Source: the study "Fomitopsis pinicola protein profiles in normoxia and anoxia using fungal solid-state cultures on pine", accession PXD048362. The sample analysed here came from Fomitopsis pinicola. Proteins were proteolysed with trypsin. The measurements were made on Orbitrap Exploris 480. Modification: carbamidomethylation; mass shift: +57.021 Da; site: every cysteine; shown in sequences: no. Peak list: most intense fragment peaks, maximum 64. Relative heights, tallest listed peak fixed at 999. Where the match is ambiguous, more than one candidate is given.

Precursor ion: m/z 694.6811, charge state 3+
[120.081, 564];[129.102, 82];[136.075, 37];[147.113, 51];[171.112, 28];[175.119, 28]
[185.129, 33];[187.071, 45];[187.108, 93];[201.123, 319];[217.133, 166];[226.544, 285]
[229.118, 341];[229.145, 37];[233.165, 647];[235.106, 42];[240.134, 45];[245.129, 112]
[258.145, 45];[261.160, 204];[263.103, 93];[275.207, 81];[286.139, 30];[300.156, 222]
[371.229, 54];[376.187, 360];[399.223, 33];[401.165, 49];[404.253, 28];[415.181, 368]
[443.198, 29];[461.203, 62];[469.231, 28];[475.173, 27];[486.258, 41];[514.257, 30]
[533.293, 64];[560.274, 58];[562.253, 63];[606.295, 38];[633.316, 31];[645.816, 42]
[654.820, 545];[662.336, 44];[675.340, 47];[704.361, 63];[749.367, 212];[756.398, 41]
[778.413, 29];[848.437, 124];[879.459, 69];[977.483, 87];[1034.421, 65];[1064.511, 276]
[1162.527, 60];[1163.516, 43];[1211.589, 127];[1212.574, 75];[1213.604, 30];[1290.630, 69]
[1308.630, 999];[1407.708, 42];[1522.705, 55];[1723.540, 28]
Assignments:
147.113 y1
275.207 y2
404.253 y3
533.293 y4
662.336 y5
749.367 y6
848.437 y7
977.483 y8
1064.511 y9
1211.589 y10
606.295 y10 2+
1308.630 y11
654.820 y11 2+
1407.708 y12
704.361 y12 2+
261.160 b2
376.187 b3
675.340 b6
129.102 y1-H2O
258.145 y4-H2O 2+
1290.630 y11-H2O
645.816 y11-H2O 2+
756.398 b7-H2O
233.165 a2
185.129 int IA
187.071 int AD
187.108 int VS
201.123 int DI-CO
217.133 int PF-CO
229.118 int DI
235.106 int FS
245.129 int PF
263.103 int FD
286.139 int ADV
300.156 int DIA
399.223 int IADV
415.181 int DIAD
461.203 int PFSE
560.274 int PFSEV
120.081 imm F
Best candidate: IFDIADVPFSEVSEEEKK [99%]
Molecular formula: C94H144N20O33
Explained intensity: 84%
Cleavages seen: 14 of 17
Observed mass: 2081.021 Da